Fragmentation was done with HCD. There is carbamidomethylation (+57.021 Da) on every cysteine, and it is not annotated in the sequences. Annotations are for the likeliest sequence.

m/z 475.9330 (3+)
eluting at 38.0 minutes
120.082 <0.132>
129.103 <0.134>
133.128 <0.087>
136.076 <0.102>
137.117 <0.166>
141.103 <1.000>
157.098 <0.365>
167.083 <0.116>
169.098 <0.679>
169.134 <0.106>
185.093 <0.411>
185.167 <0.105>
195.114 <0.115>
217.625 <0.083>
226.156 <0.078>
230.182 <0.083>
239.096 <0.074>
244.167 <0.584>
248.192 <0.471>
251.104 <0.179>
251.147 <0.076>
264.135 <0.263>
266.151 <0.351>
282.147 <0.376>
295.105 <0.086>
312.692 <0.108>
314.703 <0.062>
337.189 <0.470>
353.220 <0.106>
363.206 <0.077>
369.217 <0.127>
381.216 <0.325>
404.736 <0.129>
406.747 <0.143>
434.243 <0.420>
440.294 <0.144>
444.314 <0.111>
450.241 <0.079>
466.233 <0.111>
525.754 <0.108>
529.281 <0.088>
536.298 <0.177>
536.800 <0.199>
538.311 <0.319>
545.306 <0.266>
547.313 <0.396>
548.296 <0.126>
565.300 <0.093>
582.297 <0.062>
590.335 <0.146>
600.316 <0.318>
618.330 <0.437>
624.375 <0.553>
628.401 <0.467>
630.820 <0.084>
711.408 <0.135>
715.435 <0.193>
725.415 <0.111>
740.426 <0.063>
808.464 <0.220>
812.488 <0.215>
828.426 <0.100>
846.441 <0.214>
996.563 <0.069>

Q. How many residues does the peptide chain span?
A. The peptide is 15 residues long.

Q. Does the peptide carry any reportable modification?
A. Nope.

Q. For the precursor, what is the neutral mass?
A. 1424.777 Da, the result of (m/z minus 1.00728) times 3.

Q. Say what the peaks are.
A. y1-18 129.103, a2 141.103, internal PS-28 157.098, internal PS-18 167.083, b2 169.098, internal PS 185.093, internal PP 195.114, y2-18 226.156, y2 244.167, internal PPS-18 264.135, b3 266.151, internal PPS 282.147, y6^2+ 312.692, b4 337.189, internal PPAP 363.206, internal PSPV 381.216, y8^2+ 404.736, b5 434.243, y4 440.294, internal PAPPS 450.241, internal PPSPS 466.233, y11-18^2+ 536.298, y11-18^2+ iso1 536.800, y11^2+ 545.306, internal PSPSPV 565.300, a7 590.335, b7-18 600.316, b7 618.330, y6 624.375, y7 711.408, y8 808.464

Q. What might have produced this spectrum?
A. APPAPPSPSPSPVPK
Estimated confidence: 0.98

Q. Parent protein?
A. Lysosome-associated membrane glycoprotein 1 (LAMP1, P11279), residues 201 to 215.

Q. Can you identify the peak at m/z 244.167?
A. The peak at m/z 244.167 comes from y2, that is, the last 2 residues (PK), charge 1+.